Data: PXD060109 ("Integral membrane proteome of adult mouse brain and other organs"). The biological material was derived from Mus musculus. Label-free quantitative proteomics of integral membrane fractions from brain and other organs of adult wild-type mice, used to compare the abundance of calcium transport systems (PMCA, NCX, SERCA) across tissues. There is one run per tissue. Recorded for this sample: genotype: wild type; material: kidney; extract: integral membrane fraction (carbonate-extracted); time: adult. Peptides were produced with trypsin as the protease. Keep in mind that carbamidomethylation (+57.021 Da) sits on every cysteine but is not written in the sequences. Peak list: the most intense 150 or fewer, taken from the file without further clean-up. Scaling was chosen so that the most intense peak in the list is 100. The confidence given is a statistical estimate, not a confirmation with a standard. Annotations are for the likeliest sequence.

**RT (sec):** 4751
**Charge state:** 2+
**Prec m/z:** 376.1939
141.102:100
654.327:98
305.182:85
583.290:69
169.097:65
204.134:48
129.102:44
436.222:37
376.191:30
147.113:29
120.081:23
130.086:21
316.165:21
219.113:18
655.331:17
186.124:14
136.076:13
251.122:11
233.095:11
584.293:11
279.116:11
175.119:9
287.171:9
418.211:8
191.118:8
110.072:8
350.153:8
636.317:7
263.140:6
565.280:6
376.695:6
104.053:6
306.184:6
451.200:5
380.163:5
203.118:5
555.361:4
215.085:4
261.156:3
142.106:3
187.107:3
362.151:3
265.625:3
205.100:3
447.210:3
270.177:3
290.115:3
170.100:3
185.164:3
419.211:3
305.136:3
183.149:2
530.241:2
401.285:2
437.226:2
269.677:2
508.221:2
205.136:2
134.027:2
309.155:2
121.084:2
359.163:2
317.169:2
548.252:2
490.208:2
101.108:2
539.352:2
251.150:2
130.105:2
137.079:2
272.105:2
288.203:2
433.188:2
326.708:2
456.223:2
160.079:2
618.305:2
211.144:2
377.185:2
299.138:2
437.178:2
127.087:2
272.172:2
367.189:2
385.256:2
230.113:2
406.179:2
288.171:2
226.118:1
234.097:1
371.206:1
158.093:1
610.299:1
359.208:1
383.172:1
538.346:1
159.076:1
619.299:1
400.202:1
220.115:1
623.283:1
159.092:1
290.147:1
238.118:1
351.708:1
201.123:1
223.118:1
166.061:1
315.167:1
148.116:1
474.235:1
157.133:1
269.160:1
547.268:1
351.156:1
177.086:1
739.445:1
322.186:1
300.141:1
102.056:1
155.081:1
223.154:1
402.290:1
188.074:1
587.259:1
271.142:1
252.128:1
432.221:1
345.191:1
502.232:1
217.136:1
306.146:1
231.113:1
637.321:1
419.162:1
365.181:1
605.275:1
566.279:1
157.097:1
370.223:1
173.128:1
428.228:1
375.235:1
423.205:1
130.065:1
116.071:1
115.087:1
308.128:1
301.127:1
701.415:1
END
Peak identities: 147.11: y(1) +K, 204.13: y(2) +G, 305.18: y(3) +T, 436.22: y(4) +M, 583.29: y(5) +F, 654.33: y(6) +A, 169.10: b(2) +PA, 316.17: b(3) +F, 447.21: b(4) +M, 548.25: b(5) +T, 605.28: b(6) +G, 129.10: y(1)-H2O, 130.09: y(1)-NH3, 186.12: y(2)-H2O, 187.11: y(2)-NH3, 287.17: y(3)-H2O, 418.21: y(4)-H2O, 565.28: y(5)-H2O, 636.32: y(6)-H2O, 530.24: b(5)-H2O, 587.26: b(6)-H2O, 141.10: a(2), 288.17: a(3), 419.21: a(4), 367.19: precursor-H2O++, 376.19: precursor++, 159.08: internal-TG, 191.12: internal-AF-CO, 205.10: internal-MT-CO, 215.09: internal-MT-H2O, 219.11: internal-AF, 233.10: internal-MT, 251.12: internal-FM-CO, 272.11: internal-MTG-H2O, 279.12: internal-FM, 290.12: internal-MTG, 350.15: internal-AFM, 362.15: internal-FMT-H2O, 380.16: internal-FMT, 451.20: internal-AFMT, 101.11: immonium K, 104.05: immonium M, 120.08: immonium F, 121.08: immonium F 13C, 130.11: y(1)-H2O 13C, 142.11: a(2) 13C, 148.12: y(1) 13C, 170.10: b(2) 13C, 205.14: y(2) 13C, 220.12: internal-AF 13C, 234.10: internal-MT 13C, 306.18: y(3) 13C, 317.17: b(3) 13C, 351.16: internal-AFM 13C, 376.70: precursor++ 13C, 437.23: y(4) 13C, 566.28: y(5)-H2O 13C, 584.29: y(5) 13C, 637.32: y(6)-H2O 13C, 655.33: y(6) 13C
First choice: PAFMTGK
Confidence in the match: 99%
Could also be: none in contention
PTMs: none
Chemical formula: C34H54N8O9S
Calculated monoisotopic mass: 750.3734 Da
Precursor error: -0.3 ppm
Backbone bonds with an ion: 6 of 6
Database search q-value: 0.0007
From protein: V-type proton ATPase 116 kDa subunit a 4 (Atp6v0a4, Q920R6)
Observed mass: 750.373 Da
Termini: one end was not made by the enzyme
Residues whose order the peaks leave open: none